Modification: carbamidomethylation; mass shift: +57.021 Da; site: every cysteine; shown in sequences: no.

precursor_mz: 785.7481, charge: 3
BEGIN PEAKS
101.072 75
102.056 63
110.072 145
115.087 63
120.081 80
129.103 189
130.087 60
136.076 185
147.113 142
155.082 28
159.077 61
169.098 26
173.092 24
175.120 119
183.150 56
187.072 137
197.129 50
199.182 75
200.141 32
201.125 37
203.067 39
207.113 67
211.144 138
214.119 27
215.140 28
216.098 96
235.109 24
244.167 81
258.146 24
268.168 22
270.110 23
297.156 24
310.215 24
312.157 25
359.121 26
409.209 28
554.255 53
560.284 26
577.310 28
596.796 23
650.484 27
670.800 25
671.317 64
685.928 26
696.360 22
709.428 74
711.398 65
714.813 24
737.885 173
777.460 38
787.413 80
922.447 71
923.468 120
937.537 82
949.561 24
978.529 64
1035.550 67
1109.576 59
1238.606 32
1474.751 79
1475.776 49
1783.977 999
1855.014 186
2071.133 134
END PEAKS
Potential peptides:
* DAVNTAPLVPSSRPTPSAAQTFK, probability 0.90
PTMs: none; Elemental formula: C103H167N29O34; Calculated mass: 2354.2230 Da; Precursor mass error: -0.2 ppm; Intensity explained: 58%; Bond coverage: 8 of 22; Protein: ESAG8 associated protein (pie8, Q9XML1); Position in protein: 312-334; Organism: Trypanosoma brucei; Neutral mass: 2354.222 Da; Order not fixed by the main ion series: D1-A2, N4-T5, P7-L8, S11-F22
Matched peaks: 147.113 y1, 1474.751 y14, 737.885 y14^2+, 787.413 y15^2+, 1783.977 y17, 1855.014 y18, 1035.550 y20^2+, 187.072 b2, 978.529 b10, 129.103 y1-18, 130.087 y1-17, 554.255 b6-18, 159.077 a2, 258.146 a3, 155.082 int(TA-18), 169.098 int(AP), 173.092 int(TA), 183.150 int(PL-28), 197.129 int(VP), 211.144 int(PL), 214.119 int(VN), 216.098 int(NT), 310.215 int(PLV), 101.072 imm. Q, 120.081 imm. F

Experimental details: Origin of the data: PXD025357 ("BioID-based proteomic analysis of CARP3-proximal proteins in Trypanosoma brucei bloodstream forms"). Source organism: Trypanosoma brucei. Experimental condition: material: cells; time: bloodstream form. The digestion used trypsin. Spectrometer: Q Exactive. The software merged each recognised isotope cluster into one peak at charge 1.